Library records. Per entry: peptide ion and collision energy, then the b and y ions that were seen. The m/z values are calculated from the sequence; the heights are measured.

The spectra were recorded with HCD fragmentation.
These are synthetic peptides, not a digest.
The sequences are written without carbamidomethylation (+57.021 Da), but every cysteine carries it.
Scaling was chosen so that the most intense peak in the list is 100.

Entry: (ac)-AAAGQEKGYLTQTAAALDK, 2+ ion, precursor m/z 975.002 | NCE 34
147.113 40 y1
185.092 90 b2
256.129 100 b3
262.140 80 y2
313.151 66 b4
375.224 47 y3
441.209 11 b5
446.261 51 y4
459.719 2 b9++
516.261 4 b10++
517.298 34 y5
566.785 7 b11++
570.252 16 b6
588.335 18 y6
630.815 1 b12++
681.338 12 b13++
689.383 15 y7
690.380 12 y13++
698.347 1 b7
752.376 1 b15++
754.901 2 y14++
755.368 12 b8
817.441 6 y8
847.441 7 y16++
882.960 3 y17++
918.479 28 y18++
1132.563 3 b11
1194.636 4 y11
1251.658 18 y12
1260.622 2 b12
1379.753 8 y13
1432.707 1 b14
1508.796 4 y14
1693.875 1 y16

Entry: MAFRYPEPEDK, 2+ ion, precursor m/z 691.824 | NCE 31
147.113 24 y1
203.085 7 b2
262.140 57 y2
391.182 4 y3
448.210 2 b7++
488.235 69 y4
496.737 2 b8++
506.254 16 b4
590.785 5 y9++
617.278 3 y5
626.304 6 y10++
669.318 14 b5
714.330 9 y6
766.370 3 b6
877.394 5 y7
895.413 100 b7
992.466 3 b8
1033.495 4 y8
1121.508 35 b9
1180.563 6 y9
1236.535 26 b10
1251.600 4 y10

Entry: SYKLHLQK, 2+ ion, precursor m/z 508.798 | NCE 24
147.113 45 y1
251.103 28 b2
275.171 23 y2
371.716 2 b6++
379.198 10 b3
383.750 100 y6++
388.255 31 y3
435.745 28 b7++
465.282 28 y7++
492.282 31 b4
525.314 51 y4
629.341 26 b5
638.398 90 y5
742.425 34 b6
766.493 92 y6
870.483 44 b7

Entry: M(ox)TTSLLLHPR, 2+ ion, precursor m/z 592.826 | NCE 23
175.119 4 y1
249.090 57 b2
272.172 100 y2
350.138 12 b3
409.231 86 y3
418.261 1 y7++
437.170 6 b4
468.785 15 y8++
519.309 3 y9++
522.315 47 y4
550.254 11 b5
635.399 49 y5
663.338 15 b6
748.483 18 y6
776.422 14 b7
835.515 37 y7
913.481 39 b8
936.562 38 y8
1010.534 1 b9
1037.610 6 y9

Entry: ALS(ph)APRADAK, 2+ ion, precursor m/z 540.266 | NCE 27
147.113 11 y1
185.128 7 b2
218.150 100 y2
352.127 5 b3
364.706 3 y7++
404.214 1 y4
448.205 5 y8++
657.368 22 y6
728.405 11 y7
862.382 17 b8
895.403 5 y8
933.419 2 b9

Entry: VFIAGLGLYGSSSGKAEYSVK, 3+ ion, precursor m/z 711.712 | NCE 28
147.113 9 y1
246.181 2 y2
247.144 66 b2
333.213 4 y3
360.228 16 b3
431.265 4 b4
488.287 4 b5
496.277 5 y4
528.272 2 y10++
571.788 2 y11++
600.299 9 y12++
625.319 4 y5
658.392 2 b7
681.830 24 y13++
696.356 7 y6
738.372 11 y14++
766.883 49 y15++
823.425 14 y16++
824.451 5 y7
851.936 68 y17++
881.473 8 y8
887.455 100 y18++
943.997 65 y19++
944.478 52 b19++
968.505 5 y9
1017.531 7 y20++
1055.537 8 y10
1142.569 7 y11
1199.590 27 y12
1362.654 21 y13
1532.759 4 y15

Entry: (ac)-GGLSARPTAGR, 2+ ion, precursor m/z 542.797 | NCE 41
157.061 6 b2
175.119 41 y1
232.140 5 y2
251.143 6 y5++
270.145 40 b3
303.178 7 y3
329.193 4 y6++
357.177 20 b4
364.712 7 y7++
404.225 7 y4
408.228 6 y8++
464.770 2 y9++
493.281 3 y10++
501.278 100 y5
584.315 24 b6
782.416 5 b8
815.448 2 y8
853.453 4 b9
910.474 14 b10

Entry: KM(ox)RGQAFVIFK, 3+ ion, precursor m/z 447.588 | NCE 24
147.113 67 y1
294.181 46 y2
309.163 4 b5++
344.682 9 b6++
407.265 9 y3
418.216 20 b7++
467.750 67 b8++
506.334 13 y4
524.292 100 b9++
533.314 9 y9++
597.826 50 b10++
606.832 74 y10++
653.402 11 y5
724.439 7 y6
934.493 11 b8
1047.577 7 b9

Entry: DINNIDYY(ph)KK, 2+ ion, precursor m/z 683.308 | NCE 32
147.113 6 y1
229.118 37 b2
275.208 11 y2
343.161 24 b3
455.210 4 y6++
457.204 29 b4
512.231 8 y7++
518.237 22 y3
569.252 44 y8++
570.288 9 b5
625.794 7 y9++
681.301 40 y4
685.315 1 b6
796.328 100 y5
909.412 42 y6
1023.455 34 y7
1137.498 39 y8